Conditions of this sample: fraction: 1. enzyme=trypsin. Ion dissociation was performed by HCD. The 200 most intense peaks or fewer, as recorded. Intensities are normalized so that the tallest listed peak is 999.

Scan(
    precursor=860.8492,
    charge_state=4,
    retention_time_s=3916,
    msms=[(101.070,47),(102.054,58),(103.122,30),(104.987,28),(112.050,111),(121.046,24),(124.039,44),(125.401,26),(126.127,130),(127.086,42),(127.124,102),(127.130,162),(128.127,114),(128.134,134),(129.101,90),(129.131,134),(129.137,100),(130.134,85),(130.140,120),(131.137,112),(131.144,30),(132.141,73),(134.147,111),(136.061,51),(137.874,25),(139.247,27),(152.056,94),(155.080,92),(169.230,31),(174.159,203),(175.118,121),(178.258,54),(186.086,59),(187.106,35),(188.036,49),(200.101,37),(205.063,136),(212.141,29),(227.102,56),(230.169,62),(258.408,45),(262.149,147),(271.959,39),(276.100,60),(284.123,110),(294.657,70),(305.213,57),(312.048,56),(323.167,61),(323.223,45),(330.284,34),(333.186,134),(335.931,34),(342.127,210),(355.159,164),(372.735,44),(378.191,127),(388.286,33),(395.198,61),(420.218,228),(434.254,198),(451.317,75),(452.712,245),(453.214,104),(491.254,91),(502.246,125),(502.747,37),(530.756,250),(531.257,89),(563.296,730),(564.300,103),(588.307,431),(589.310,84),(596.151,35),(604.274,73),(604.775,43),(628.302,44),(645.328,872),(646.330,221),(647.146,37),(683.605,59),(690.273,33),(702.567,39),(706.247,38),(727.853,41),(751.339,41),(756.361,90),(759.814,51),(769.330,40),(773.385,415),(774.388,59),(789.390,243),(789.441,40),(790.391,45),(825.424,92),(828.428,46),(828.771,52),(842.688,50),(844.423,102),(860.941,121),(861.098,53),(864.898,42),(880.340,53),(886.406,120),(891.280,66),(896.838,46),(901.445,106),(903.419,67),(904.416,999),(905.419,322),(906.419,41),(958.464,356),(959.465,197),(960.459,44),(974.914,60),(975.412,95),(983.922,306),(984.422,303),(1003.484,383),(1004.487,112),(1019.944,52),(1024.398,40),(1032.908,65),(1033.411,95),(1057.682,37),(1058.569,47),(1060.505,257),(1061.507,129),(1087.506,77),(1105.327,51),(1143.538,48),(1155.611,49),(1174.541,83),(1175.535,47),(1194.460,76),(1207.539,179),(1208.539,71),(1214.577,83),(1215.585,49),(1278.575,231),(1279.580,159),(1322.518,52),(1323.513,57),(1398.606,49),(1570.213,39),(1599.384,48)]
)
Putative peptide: (tmtpro)-EEPEDVGM(ox)APGEAS(ph)QGS(ph)DSEGGAQGPASASR
Confidence in the match: 0.80
Other possibilities: (tmtpro)-EEPEDVGM(ox)APGEASQGS(ph)DS(ph)EGGAQGPASASR (prob. 0.05); other (prob. 0.15)
Too few site-determining ions to place the modification firmly.
Ions assigned (best match): 101.070: imm(Q) | 102.054: imm(E) | 126.127: reporter ion | 127.086: internal-PG-28 | 127.124: reporter ion | 127.130: reporter ion | 128.127: reporter ion | 128.134: reporter ion | 129.131: reporter ion | 129.137: reporter ion | 130.134: reporter ion | 130.140: reporter ion | 131.137: reporter ion | 131.144: reporter ion | 132.141: reporter ion | 134.147: reporter ion | 155.080: internal-PG | 175.118: y(1) | 186.086: internal-QG | 200.101: internal-AQ | 205.063: internal-GM(ox) | 227.102: internal-EP | 262.149: y(2) | 276.100: internal-GM(ox)A | 284.123: internal-PGE | 294.657: y(6)^2 | 305.213: tag ion | 323.167: y(7)^2 | 333.186: y(3) | 342.127: internal-PED | 355.159: internal-APGE | 378.191: y(8)-18^2 | 420.218: y(4) | 434.254: b(1) | 491.254: y(5) | 563.296: b(2) | 564.300: b(2) M+1 | 588.307: y(6) | 589.310: y(6) M+1 | 628.302: y(7)-17 | 645.328: y(7) | 646.330: y(7) M+1 | 756.361: y(8)-17 | 773.385: y(8) | 774.388: y(8) M+1 | 789.390: b(4) | 790.391: b(4) M+1 | 844.423: y(9) | 886.406: b(5)-18 | 901.445: y(10) | 904.416: b(5) | 905.419: b(5) M+1 | 906.419: b(5) M+2 | 958.464: y(11) | 959.465: y(11) M+1 | 1003.484: b(6) | 1004.487: b(6) M+1 | 1032.908: y(22)-98^2 | 1033.411: y(22)-98^2 M+1 | 1060.505: b(7) | 1061.507: b(7) M+1 | 1087.506: y(12) | 1143.538: b(8)-64 | 1174.541: y(13) | 1175.535: y(13) M+1 | 1207.539: b(8) | 1208.539: b(8) M+1 | 1214.577: b(9)-64 | 1215.585: b(9)-64 M+1 | 1278.575: b(9) | 1279.580: b(9) M+1